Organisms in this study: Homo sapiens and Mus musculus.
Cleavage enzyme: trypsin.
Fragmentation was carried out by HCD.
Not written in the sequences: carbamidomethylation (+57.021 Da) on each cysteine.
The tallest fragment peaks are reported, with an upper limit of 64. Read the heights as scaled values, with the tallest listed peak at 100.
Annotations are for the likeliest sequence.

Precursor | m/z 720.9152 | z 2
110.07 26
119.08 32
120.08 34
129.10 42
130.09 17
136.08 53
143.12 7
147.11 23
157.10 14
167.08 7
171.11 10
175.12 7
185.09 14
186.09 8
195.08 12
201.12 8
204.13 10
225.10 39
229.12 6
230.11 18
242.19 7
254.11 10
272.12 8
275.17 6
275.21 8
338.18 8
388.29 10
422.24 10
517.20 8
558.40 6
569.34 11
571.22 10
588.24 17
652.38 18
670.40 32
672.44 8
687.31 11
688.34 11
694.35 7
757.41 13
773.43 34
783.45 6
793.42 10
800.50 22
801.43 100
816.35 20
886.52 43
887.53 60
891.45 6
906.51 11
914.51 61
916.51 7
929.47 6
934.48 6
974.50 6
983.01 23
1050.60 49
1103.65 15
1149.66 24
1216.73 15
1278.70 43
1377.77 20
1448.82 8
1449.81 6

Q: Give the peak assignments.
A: 147.11 y1+; 204.13 y2+; 275.17 y3+; 422.24 y4+; 1103.65 y10+; 1216.73 y11+; 225.10 b2+; 338.18 b3+; 694.35 b6+; 793.42 b7+; 906.51 b8+; 129.10 y1-H2O+; 130.09 y1-NH3+; 110.07 imm(H); 120.08 imm(F)

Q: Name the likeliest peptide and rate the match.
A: SHIDQLVLIFAGK - near certain

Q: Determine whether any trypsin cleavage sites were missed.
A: Zero.

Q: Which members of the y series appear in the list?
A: y1, y2, y3, y4, y10 and y11.